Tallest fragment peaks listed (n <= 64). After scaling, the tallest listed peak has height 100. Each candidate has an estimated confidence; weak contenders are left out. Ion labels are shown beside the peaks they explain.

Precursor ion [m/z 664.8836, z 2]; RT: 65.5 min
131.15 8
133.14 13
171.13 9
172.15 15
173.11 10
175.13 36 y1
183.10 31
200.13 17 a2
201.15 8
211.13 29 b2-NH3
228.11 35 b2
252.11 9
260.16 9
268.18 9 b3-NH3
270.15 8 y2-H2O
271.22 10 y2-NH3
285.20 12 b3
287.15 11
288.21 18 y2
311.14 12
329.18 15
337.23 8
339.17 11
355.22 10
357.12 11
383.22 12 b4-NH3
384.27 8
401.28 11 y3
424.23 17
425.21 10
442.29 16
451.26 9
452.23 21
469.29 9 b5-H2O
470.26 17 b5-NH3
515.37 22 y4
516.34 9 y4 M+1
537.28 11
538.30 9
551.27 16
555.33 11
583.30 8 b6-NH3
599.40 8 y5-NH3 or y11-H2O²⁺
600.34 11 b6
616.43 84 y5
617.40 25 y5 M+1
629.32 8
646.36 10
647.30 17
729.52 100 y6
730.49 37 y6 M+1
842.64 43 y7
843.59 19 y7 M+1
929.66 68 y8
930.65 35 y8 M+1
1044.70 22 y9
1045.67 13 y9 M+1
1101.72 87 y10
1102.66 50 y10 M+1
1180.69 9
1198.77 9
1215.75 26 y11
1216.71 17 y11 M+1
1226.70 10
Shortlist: {"LNGDSLLTNILR": "99%"}
Modified residues: none | Chemical formula: C57H101N17O19 | Calculated mass: 1327.7460 Da | Backbone bonds with an ion: 11 of 11 | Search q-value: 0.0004 | From protein: Nodulin-like domain-containing protein (Tb11.02.3860, Q385G4) | Protein positions: 421-432 | Order not shown by the fragments: none

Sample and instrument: The sample was sourced from Trypanosoma brucei. Sample conditions: strain: procyclic form 29-13; material: mitochondrial extract; extract: streptavidin pulldown of biotinylated proteins; genotype: parental (no TurboID). Cleavage enzyme: trypsin. Acquisition details: instrument Orbitrap Fusion Lumos, fragmentation HCD. Fragment masses are of low resolution, good to about 0.5 m/z.